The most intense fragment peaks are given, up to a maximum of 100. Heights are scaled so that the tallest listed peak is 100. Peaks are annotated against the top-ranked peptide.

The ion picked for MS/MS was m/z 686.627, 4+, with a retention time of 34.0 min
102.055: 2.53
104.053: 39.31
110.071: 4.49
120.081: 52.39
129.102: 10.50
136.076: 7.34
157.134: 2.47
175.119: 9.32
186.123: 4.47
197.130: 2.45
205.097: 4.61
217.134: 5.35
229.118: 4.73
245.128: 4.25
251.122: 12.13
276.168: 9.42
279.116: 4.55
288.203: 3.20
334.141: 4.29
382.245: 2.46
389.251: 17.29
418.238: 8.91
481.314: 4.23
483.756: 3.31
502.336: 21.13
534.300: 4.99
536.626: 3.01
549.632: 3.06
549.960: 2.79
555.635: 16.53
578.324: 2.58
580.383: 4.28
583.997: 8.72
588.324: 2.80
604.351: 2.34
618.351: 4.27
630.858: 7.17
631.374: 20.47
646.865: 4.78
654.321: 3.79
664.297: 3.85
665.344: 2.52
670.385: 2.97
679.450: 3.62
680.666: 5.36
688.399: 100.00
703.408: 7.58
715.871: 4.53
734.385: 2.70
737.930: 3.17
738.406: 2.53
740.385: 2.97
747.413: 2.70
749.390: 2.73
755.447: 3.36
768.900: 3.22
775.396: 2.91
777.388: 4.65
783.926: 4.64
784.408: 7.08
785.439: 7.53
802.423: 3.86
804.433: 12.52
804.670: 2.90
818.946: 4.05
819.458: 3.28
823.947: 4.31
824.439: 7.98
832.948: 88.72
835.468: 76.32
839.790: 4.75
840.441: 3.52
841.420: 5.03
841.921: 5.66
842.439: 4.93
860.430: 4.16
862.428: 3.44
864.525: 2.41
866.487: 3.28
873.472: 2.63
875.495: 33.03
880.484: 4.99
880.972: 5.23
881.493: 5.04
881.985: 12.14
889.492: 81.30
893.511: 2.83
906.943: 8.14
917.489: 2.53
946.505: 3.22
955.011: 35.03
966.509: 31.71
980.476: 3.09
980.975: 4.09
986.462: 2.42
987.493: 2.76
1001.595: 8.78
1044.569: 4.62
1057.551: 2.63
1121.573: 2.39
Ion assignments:
| m/z | ion |
|---|---|
| 175.12 | y1 +R |
| 276.17 | y2 +T |
| 389.25 | y3 +L |
| 502.34 | y4 +L |
| 631.37 | y5 +E |
| 688.40 | y6 +G |
| 835.47 | y7 +F |
| 418.24 | y7 2+ |
| 966.51 | y8 +M |
| 483.76 | y8 2+ |
| 186.12 | b2 +KG |
| 382.25 | b4 +PV |
| 481.31 | b5 +V |
| 580.38 | b6 +V |
| 679.45 | b7 +V |
| 864.53 | b9 +AN |
| 1001.60 | b10 +H |
| 618.35 | b12 2+ +PH |
| 646.87 | b13 2+ +G |
| 703.41 | b14 2+ +L |
| 804.43 | b16 2+ +SD |
| 536.63 | b16 3+ |
| 832.95 | b17 2+ +G |
| 555.64 | b17 3+ |
| 889.49 | b18 2+ +I |
| 955.01 | b19 2+ +M |
| 1121.57 | b22 2+ +FGE |
| 670.39 | y6-H2O |
| 738.41 | b15-NH3 2+ |
| 823.95 | b17-H2O 2+ |
| 824.44 | b17-NH3 2+ |
| 880.48 | b18-H2O 2+ |
| 880.97 | b18-NH3 2+ |
| 946.51 | b19-NH3 2+ |
| 197.13 | PV internal |
| 205.10 | FG internal |
| 251.12 | MF-CO internal |
| 279.12 | MF internal |
| 334.14 | FGE internal |
| 102.06 | immonium E |
| 104.05 | immonium M |
| 110.07 | immonium H |
| 120.08 | immonium F |
Best hit: KGPVVVVANHPHGLSDGIMFGELLTR (99%)
Mods: none | Calculated mass: 2742.4639 Da | Intensity explained: 73% | Backbone bonds with an ion: 20 of 25 | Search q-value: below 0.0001 | Species: Akkermansia muciniphila | Observed mass: 2742.479 Da | Order not shown by the fragments: K1-G2, P3-V4, A8-N9, P11-H12, S15-D16

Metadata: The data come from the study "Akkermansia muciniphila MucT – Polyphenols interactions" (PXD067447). The sample was prepared from Akkermansia muciniphila ATCC BAA-835. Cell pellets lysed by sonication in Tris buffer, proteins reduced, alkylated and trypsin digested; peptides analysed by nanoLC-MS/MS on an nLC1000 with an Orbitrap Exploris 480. Sample details: strain: MucT (ATCC BAA-835); material: cells; medium: basal medium; treatment: vehicle control; time: 12 h. The digesting enzyme was trypsin. MS instrument: Orbitrap Exploris 480 | fragmentation: HCD.